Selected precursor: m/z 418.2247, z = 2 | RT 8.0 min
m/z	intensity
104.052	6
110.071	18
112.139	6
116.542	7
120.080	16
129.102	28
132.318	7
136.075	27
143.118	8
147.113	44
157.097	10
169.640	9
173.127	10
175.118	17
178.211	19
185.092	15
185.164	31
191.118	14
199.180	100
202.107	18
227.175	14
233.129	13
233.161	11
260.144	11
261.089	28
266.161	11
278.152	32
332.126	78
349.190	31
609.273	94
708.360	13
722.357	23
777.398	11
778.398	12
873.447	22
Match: LLMEAMK
How sure: 0.50
Competing matches: LIMEAMK (confidence 0.50)
Precursor neutral mass: 834.435 Da
Assignments (first sequence):
199.180 a2
609.273 y5
332.126 MEA internal
147.113 y1
278.152 y2
349.190 y3
129.102 y1-H2O
261.089 ME internal
722.357 y6
227.175 b2
260.144 y2-H2O
104.052 imm(M)

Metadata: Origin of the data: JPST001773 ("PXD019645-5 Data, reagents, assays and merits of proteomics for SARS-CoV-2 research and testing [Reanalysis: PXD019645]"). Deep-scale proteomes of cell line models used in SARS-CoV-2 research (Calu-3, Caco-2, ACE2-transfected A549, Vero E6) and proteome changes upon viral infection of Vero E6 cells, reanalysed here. Enzymatic digestion was performed using trypsin. Measurements were performed with Orbitrap Fusion Lumos as the instrument.